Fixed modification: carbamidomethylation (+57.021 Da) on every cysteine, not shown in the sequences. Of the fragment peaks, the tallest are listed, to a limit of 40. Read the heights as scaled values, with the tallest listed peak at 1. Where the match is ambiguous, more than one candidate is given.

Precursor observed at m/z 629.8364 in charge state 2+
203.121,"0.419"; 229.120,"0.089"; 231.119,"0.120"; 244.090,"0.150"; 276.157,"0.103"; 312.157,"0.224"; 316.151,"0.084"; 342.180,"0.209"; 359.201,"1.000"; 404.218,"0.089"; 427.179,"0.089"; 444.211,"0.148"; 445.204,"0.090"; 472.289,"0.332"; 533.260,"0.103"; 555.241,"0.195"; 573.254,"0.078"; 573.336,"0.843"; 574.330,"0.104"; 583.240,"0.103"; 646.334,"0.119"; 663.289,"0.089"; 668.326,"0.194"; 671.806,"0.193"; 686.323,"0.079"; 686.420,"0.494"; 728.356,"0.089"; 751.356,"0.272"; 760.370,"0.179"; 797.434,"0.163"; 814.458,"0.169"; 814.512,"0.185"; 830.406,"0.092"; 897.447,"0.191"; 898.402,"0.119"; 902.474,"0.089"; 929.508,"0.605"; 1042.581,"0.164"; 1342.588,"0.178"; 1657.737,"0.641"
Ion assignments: y_3 359.20, y_4 472.29, y_5 573.34, y_6 686.42, y_8 929.51, y_9 1042.58, b_5 573.25, b_6 686.32, y_3-NH3 342.18, b_3-H2O 312.16, b_4-H2O 427.18, b_5-H2O 555.24, b_6-H2O 668.33, int(ID) 229.12, int(SID) 316.15, int(SIDQ) 444.21
Peptide: ESIDQLTIPSR (prob. 0.99)
Mods: none; Calculated mass: 1257.6565 Da; Precursor mass error: +1.4 ppm; Intensity explained: 54%; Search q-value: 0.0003; Neutral mass: 1257.658 Da

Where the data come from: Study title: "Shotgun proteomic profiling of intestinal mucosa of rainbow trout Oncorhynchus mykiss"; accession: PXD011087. Source species: Oncorhynchus mykiss. Sample details: material: posterior intestinal mucosa; treatment: Yersinia ruckeri biotype 2 (A7959-11) bath exposure; time: 3 days post exposure; extract: FASP tryptic digest. The peptides come from proteins digested with trypsin. For these measurements the instrument was TripleTOF 5600.